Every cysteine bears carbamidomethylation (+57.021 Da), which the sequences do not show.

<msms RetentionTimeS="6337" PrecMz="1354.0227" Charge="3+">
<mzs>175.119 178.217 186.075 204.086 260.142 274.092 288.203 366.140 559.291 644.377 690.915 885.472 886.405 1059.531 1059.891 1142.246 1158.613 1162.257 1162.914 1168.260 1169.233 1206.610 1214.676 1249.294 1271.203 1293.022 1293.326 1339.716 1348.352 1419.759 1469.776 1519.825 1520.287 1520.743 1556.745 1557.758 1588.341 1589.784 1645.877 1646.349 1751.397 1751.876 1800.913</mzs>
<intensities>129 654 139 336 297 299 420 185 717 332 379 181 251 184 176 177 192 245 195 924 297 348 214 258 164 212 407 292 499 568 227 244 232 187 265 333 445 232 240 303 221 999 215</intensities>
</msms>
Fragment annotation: 175.12 y1 +R, 288.20 y2 +L, 885.47 y7, 690.92 y11²⁺, 1751.40 y29²⁺, 559.29 b5, 886.41 b8 +PDD, 1348.35 precursor-NH3³⁺
Proposed peptide: AIMKDPDDHTVCHLLFANQTEKDILLRPELEELR (60%)
Precursor neutral mass: 4059.046 Da

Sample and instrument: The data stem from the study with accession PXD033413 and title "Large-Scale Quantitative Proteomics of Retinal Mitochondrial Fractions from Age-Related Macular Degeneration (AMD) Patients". The sample comes from Homo sapiens. Conditions of this sample: material: retinal pigment epithelium, organelle-enriched fraction; clinical group: early AMD (Minnesota Grading System stage 2). The digestion used trypsin. MS/MS acquired on Orbitrap Fusion Lumos.